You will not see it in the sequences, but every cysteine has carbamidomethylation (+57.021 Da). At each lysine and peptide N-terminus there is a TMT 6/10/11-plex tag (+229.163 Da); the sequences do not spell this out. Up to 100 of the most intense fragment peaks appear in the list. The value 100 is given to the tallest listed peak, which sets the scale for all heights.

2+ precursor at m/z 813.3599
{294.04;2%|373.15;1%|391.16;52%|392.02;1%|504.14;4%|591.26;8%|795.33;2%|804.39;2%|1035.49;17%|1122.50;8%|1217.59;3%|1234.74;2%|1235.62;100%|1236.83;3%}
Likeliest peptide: DSSQSSDVSLPDC
Match confidence: probable, 90%
Modifications: only the fixed ones
Molecular formula: C61[13C]4H105N16[15N]O29S
Monoisotopic mass: 1624.7089 Da
Mass error: -2.3 ppm
Intensity explained: 97%
Cleavages seen: 4 of 12
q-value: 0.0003
Measured neutral mass: 1624.705 Da
Fragment assignments:
294.04  y2
373.15  y3-H2O
391.16  y3
392.02  y3+i
504.14  y4
591.26  y5
804.39  b6-NH3
1035.49  b8
1122.50  b9
1217.59  b10-H2O
1235.62  b10

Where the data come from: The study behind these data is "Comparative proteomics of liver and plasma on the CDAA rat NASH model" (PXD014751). This one is from Rattus norvegicus. Recorded for this sample: strain: Han Wistar (RjHan:WI); time: 12 weeks on diet; diet: CDAA and CSAA animals mixed in one TMT plex. Proteins were proteolysed with trypsin. Mass spectrometer Orbitrap Fusion Lumos, fragmentation CID. MS2 resolution: low (0.5 m/z tolerance).